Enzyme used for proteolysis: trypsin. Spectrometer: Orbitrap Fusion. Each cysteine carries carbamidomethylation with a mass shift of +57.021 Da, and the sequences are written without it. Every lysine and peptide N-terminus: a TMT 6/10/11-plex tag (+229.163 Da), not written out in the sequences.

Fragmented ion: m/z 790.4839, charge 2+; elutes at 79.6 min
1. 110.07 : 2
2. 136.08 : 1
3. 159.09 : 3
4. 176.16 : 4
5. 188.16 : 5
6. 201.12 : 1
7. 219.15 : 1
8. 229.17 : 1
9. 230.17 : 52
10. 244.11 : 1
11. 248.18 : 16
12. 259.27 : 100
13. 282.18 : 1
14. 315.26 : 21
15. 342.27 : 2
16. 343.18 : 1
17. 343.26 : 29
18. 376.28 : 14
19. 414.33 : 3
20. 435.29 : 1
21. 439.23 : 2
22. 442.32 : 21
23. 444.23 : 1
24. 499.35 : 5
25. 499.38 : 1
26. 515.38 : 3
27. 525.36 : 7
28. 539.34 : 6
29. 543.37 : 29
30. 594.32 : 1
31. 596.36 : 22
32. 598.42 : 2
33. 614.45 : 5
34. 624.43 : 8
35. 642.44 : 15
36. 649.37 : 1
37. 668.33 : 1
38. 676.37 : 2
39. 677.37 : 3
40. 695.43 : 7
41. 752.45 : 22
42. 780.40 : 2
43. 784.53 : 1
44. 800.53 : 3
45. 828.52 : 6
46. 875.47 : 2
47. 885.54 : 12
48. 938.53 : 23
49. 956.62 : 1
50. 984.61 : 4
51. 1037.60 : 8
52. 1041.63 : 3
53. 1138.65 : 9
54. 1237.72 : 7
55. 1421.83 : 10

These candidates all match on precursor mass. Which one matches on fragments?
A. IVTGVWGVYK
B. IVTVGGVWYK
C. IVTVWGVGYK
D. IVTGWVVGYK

IVTVWGVGYK, choice C. Matched b and y fragment ions: 11 for A, 11 for B, 17 for C and 13 for D.

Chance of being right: 99%
Annotation: 230.17 tag ion; 543.37 b3; 343.26 b1; 938.53 y6; 752.45 y5; 596.36 y3; 442.32 b2; 315.26 a1; 642.44 b4; 376.28 y1; 885.54 b6; 1138.65 y8; 1037.60 y7; 624.43 b4-H2O; 525.36 b3-H2O; 695.43 y4; 1237.72 y9; 539.34 y2; 828.52 b5; 614.45 a4; 984.61 b7; 800.53 a5; 414.33 a2; 159.09 W immonium; 515.38 a3; 1041.63 b8; 444.23 int TVWG; 201.12 int VT; 956.62 a7; 343.18 int VWG; 244.11 int WG; 136.08 Y immonium